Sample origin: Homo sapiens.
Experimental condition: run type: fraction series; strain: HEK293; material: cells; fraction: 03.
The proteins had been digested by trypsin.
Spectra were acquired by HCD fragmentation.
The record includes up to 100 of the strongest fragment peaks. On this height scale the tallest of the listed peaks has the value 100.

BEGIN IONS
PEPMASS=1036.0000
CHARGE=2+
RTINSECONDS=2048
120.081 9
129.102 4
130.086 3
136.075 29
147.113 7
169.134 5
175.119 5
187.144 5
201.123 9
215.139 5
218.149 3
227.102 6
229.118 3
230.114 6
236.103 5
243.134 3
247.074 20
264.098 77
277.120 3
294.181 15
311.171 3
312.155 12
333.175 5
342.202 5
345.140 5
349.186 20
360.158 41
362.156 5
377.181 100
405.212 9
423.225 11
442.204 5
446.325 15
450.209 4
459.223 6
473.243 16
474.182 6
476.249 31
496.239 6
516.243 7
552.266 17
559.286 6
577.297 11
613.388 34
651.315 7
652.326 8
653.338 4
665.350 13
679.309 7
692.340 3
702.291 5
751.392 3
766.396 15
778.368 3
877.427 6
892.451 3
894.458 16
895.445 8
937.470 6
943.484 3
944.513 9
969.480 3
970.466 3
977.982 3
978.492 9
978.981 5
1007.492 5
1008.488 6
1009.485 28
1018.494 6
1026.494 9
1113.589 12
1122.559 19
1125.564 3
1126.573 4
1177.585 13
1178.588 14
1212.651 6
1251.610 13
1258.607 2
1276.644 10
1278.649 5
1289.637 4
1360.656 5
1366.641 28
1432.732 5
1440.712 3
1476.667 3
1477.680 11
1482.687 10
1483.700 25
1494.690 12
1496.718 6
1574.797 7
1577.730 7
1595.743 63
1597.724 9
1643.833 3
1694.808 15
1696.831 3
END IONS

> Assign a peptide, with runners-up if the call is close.
[+43.0058]-GYLVTQDELDQTLEEFK, probability 99%

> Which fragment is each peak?
  377.181 b3
  264.098 b2
  1595.743 y13
  476.249 b4
  136.075 immonium Y
  1366.641 y11
  1009.485 y8
  349.186 a3
  1122.559 y9
  552.266 y4
  894.458 y7
  1694.808 y14
  766.396 y6
  294.181 y2
  1251.610 y10
  665.350 y5
  1494.690 y12
  577.297 b5
  423.225 y3
  1477.680 y12-NH3
  120.081 immonium F
  201.123 internal VT
  405.212 y3-H2O
  895.445 y15-H2O++
  147.113 y1
  1577.730 y13-H2O
  559.286 b5-H2O
  230.114 internal TQ
  496.239 y8-H2O++
  474.182 internal TQDE
  877.427 y7-NH3
  236.103 a2
  215.139 internal TL
  345.140 internal TQD
  187.144 internal TL-CO
  129.102 y1-H2O
  243.134 internal EL
  277.120 internal EF
  130.086 y1-NH3
  229.118 internal LD

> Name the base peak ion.
The signal at m/z 377.181 is annotated b3: the first 3 residues (GYL), charge 1+.